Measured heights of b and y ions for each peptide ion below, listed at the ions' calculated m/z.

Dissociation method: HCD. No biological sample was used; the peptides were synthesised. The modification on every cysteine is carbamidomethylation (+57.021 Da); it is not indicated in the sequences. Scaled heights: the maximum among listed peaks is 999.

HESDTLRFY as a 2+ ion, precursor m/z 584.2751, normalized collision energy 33
(182.0812 | 36) y(1)
(267.1088 | 580) b(2)
(329.1496 | 43) y(2)
(354.1408 | 25) b(3)
(420.2039 | 94) b(7)++
(469.1678 | 59) b(4)
(485.2507 | 44) y(3)
(493.7382 | 40) b(8)++
(570.2155 | 31) b(5)
(598.3348 | 42) y(4)
(683.2995 | 19) b(6)
(699.3824 | 348) y(5)
(814.4094 | 113) y(6)
(839.4006 | 6) b(7)
(901.4414 | 999) y(7)
(986.4690 | 12) b(8)
(1030.4840 | 777) y(8)

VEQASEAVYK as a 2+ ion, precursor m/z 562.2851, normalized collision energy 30
(147.1128 | 562) y(1)
(229.1183 | 588) b(2)
(310.1761 | 331) y(2)
(357.1768 | 220) b(3)
(409.2445 | 78) y(3)
(428.2140 | 66) b(4)
(448.2296 | 124) y(8)++
(480.2816 | 217) y(4)
(609.3243 | 189) y(5)
(696.3563 | 549) y(6)
(767.3934 | 761) y(7)
(895.4520 | 999) y(8)
(1024.4945 | 294) y(9)

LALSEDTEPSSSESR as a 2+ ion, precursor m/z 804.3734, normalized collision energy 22
(175.1190 | 10) y(1)
(185.1284 | 107) b(2)
(262.1510 | 43) y(2)
(298.2125 | 99) b(3)
(385.2445 | 67) b(4)
(391.1936 | 21) y(3)
(478.2256 | 36) y(4)
(514.2871 | 67) b(5)
(565.2576 | 29) y(5)
(612.2548 | 16) y(11)++
(629.3141 | 90) b(6)
(652.2897 | 25) y(6)
(655.7708 | 53) y(12)++
(712.3128 | 319) y(13)++
(730.3618 | 68) b(7)
(747.8314 | 50) y(14)++
(749.3424 | 999) y(7)
(859.4044 | 289) b(8)
(878.3850 | 159) y(8)
(956.4571 | 10) b(9)
(979.4327 | 132) y(9)
(1043.4891 | 10) b(10)
(1094.4596 | 180) y(10)
(1130.5211 | 12) b(11)
(1217.5532 | 6) b(12)
(1223.5022 | 111) y(11)
(1310.5343 | 183) y(12)
(1346.5958 | 11) b(13)
(1423.6183 | 31) y(13)
(1433.6278 | 6) b(14)
(1494.6554 | 5) y(14)

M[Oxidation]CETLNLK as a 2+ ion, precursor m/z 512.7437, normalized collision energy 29
(147.1128 | 350) y(1)
(260.1969 | 281) y(2)
(308.0733 | 419) b(2)
(374.2398 | 385) y(3)
(437.1159 | 189) b(3)
(439.2260 | 94) y(7)++
(487.3239 | 266) y(4)
(538.1636 | 99) b(4)
(588.3715 | 999) y(5)
(651.2477 | 45) b(5)
(717.4141 | 991) y(6)
(765.2906 | 75) b(6)
(877.4448 | 439) y(7)

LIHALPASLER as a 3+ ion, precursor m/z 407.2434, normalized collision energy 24
(175.1190 | 95) y(1)
(209.1264 | 45) y(3)++
(218.1394 | 4) b(4)++
(227.1754 | 17) b(2)
(252.6425 | 68) y(4)++
(274.6814 | 34) b(5)++
(304.1616 | 283) y(2)
(323.2078 | 279) b(6)++
(336.6874 | 330) y(6)++
(358.7263 | 31) b(7)++
(364.2343 | 106) b(3)
(402.2423 | 28) b(8)++
(417.2456 | 311) y(3)
(435.2714 | 389) b(4)
(497.2774 | 46) y(9)++
(504.2776 | 999) y(4)
(548.3555 | 552) b(5)
(553.8195 | 12) y(10)++
(575.3148 | 357) y(5)
(645.4083 | 9) b(6)
(672.3675 | 155) y(6)
(716.4454 | 72) b(7)
(785.4516 | 30) y(7)
(803.4774 | 25) b(8)
(856.4887 | 9) y(8)

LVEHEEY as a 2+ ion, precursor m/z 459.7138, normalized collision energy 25
(182.0812 | 632) y(1)
(213.1598 | 412) b(2)
(240.1343 | 9) b(4)++
(304.6556 | 23) b(5)++
(311.1237 | 9) y(2)
(369.1768 | 130) b(6)++
(403.1718 | 14) y(6)++
(440.1664 | 31) y(3)
(479.2613 | 54) b(4)
(577.2253 | 129) y(4)
(608.3038 | 150) b(5)
(706.2679 | 999) y(5)
(737.3464 | 721) b(6)
(805.3363 | 652) y(6)

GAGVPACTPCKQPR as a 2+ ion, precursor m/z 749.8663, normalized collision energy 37
(129.0659 | 49) b(2)
(175.1190 | 60) y(1)
(186.0873 | 306) b(3)
(272.1717 | 100) y(2)
(285.1557 | 65) b(4)
(400.2303 | 31) y(3)
(523.7471 | 32) y(8)++
(559.2657 | 83) y(9)++
(607.7921 | 440) y(10)++
(614.2841 | 24) b(12)++
(657.3263 | 74) y(11)++
(688.3559 | 18) y(5)
(785.4087 | 442) y(6)
(886.4564 | 150) y(7)
(1046.4869 | 162) y(8)
(1117.5242 | 117) y(9)
(1214.5769 | 999) y(10)

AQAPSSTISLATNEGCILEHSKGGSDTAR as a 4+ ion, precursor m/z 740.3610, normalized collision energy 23
(175.1190 | 53) y(1)
(200.1030 | 531) b(2)
(271.1401 | 380) b(3)
(347.2037 | 28) y(3)
(610.9515 | 26) y(17)+++
(629.3127 | 66) y(12)++
(644.6340 | 56) y(18)+++
(663.3057 | 44) y(7)
(668.3131 | 49) y(19)+++
(685.8548 | 58) y(13)++
(735.0184 | 170) y(21)+++
(756.3887 | 26) b(8)
(794.3808 | 196) y(15)++
(843.4207 | 54) b(9)
(858.9021 | 83) y(16)++
(864.4171 | 45) y(25)+++
(896.7679 | 999) y(26)+++
(915.9236 | 137) y(17)++
(920.4470 | 648) y(27)+++
(966.4474 | 170) y(18)++
(1001.9660 | 259) y(19)++
(1058.5081 | 75) y(20)++
(1102.0240 | 207) y(21)++

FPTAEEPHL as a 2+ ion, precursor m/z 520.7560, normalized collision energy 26
(132.1019 | 10) y(1)
(245.1284 | 148) b(2)
(269.1608 | 30) y(2)
(346.1761 | 50) b(3)
(348.1716 | 7) y(6)++
(366.2136 | 213) y(3)
(398.6954 | 44) y(7)++
(417.2133 | 15) b(4)
(447.2218 | 999) y(8)++
(455.2087 | 119) b(8)++
(495.2562 | 33) y(4)
(546.2559 | 17) b(5)
(624.2988 | 113) y(5)
(675.2985 | 97) b(6)
(695.3359 | 182) y(6)
(772.3512 | 18) b(7)
(796.3835 | 429) y(7)
(893.4363 | 93) y(8)
(909.4101 | 11) b(8)

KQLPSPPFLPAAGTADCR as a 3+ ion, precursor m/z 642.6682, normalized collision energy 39
(175.1190 | 357) y(1)
(257.1608 | 24) b(2)
(326.1949 | 60) b(6)++
(335.1496 | 999) y(2)
(370.2449 | 83) b(3)
(374.7213 | 17) b(7)++
(450.1765 | 55) y(3)
(459.7085 | 64) y(9)++
(467.2976 | 13) b(4)
(521.2137 | 82) y(4)
(554.3297 | 278) b(5)
(622.2614 | 56) y(5)
(651.3824 | 35) b(6)
(679.2828 | 345) y(6)
(750.3199 | 404) y(7)
(821.3571 | 332) y(8)
(895.5036 | 216) b(8)
(918.4098 | 490) y(9)
(1008.5877 | 102) b(9)

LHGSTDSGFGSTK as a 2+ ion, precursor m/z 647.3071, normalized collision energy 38
(147.1128 | 553) y(1)
(248.1605 | 185) y(2)
(251.1503 | 999) b(2)
(392.2140 | 274) y(4)
(590.7651 | 522) y(12)++
(596.3038 | 145) y(6)
(683.3359 | 201) y(7)
(986.4425 | 144) y(10)
(1043.4640 | 688) y(11)

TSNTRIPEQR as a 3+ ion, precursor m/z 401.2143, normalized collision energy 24
(175.1190 | 21) y(1)
(189.0870 | 129) b(2)
(265.1401 | 54) y(4)++
(280.6430 | 36) b(5)++
(303.1775 | 103) y(2)
(337.1850 | 4) b(6)++
(399.7327 | 21) y(6)++
(432.2201 | 20) y(3)
(450.2565 | 166) y(7)++
(507.2780 | 999) y(8)++
(529.2729 | 180) y(4)
(550.7940 | 885) y(9)++
(560.2787 | 62) b(5)
(642.3569 | 18) y(5)
(673.3628 | 14) b(6)

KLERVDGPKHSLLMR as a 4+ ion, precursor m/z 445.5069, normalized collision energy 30
(175.1190 | 411) y(1)
(242.1863 | 43) b(2)
(306.1594 | 100) y(2)
(346.8674 | 43) y(9)+++
(371.2163 | 50) b(6)++
(378.7129 | 465) y(6)++
(385.2097 | 40) y(10)+++
(387.5560 | 71) b(10)+++
(416.5667 | 56) b(11)+++
(418.2325 | 62) y(11)+++
(419.2435 | 428) y(3)
(448.2534 | 97) b(8)++
(470.2662 | 42) y(12)+++
(491.2867 | 39) y(8)++
(512.3009 | 179) b(9)++
(513.2805 | 278) y(13)+++
(519.7975 | 288) y(9)++
(532.3276 | 246) y(4)
(550.9751 | 999) y(14)+++
(619.3596 | 720) y(5)
(756.4185 | 121) y(6)
(895.4996 | 93) b(8)